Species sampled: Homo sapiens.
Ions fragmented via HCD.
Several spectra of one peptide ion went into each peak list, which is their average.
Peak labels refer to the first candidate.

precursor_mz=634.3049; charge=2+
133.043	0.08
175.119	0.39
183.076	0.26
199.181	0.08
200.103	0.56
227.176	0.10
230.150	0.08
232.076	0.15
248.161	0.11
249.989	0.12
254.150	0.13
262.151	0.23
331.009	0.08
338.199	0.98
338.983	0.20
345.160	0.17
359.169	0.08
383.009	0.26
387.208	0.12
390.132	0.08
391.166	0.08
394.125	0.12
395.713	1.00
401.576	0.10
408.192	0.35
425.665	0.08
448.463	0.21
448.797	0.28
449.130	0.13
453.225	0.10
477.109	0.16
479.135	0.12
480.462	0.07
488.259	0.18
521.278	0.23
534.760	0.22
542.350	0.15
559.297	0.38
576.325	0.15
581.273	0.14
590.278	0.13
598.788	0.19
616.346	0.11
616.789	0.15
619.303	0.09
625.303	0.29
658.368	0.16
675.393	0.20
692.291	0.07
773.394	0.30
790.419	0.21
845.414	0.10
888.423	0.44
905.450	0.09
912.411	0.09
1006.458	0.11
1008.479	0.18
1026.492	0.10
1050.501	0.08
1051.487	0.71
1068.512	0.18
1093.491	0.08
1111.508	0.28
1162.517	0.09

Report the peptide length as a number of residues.
11 amino acid residues.

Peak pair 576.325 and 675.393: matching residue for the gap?
The residue matching the gap of 99.068 is valine (V), residue mass 99.068.

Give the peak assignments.
175.119 y1+ | 262.151 y2+ | 576.325 y5+ | 675.393 y6+ | 338.199 y6++ | 790.419 y7+ | 395.713 y7++ | 905.450 y8+ | 453.225 y8++ | 1068.512 y9+ | 534.760 y9++ | 598.788 y10++ | 200.103 b2+ | 692.291 b6+ | 1006.458 b9+ | 1093.491 b10+ | 488.259 y4-NH3+ | 559.297 y5-NH3+ | 658.368 y6-NH3+ | 773.394 y7-NH3+ | 888.423 y8-NH3+ | 1050.501 y9-H2O+ | 1051.487 y9-NH3+ | 590.278 y10-NH3++ | 183.076 b2-NH3+ | 345.160 b3-H2O+ | 625.303 precursor-H2O++ | 394.125 int(YDD)

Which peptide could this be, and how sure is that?
AQYDDVASRSR
Confidence: 99%
Competing matches: nothing close

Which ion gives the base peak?
The peak at m/z 395.713 is the ion y7++, which here means the last 7 residues (DVASRSR), charge 2+.

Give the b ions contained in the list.
b2, b6, b9 and b10.

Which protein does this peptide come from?
Keratin, type II cuticular Hb5 (KRT85, P78386), residues 297 to 307.